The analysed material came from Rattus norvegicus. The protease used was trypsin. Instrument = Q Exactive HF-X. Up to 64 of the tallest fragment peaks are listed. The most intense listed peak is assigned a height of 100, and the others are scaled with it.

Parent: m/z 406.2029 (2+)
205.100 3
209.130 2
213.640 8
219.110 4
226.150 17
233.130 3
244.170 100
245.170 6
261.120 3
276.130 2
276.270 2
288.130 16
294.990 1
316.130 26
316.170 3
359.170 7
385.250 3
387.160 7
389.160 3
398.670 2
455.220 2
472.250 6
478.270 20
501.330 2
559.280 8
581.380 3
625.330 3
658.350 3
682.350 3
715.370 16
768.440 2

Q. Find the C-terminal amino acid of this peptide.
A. That is lysine (K).

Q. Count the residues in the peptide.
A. Residues: 7.

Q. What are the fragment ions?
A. y2 = 244.170, y4 = 478.270, y5 = 625.330, y6 = 682.350, b3-H2O = 316.130, b4-H2O = 387.160

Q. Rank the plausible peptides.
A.
1. EGFAYPK	near certain

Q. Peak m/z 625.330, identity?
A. The peak at m/z 625.330 is y5: the last 5 residues (FAYPK), charge 1+.

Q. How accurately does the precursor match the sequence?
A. The error is +0.1 ppm relative to the theoretical m/z of 406.2029.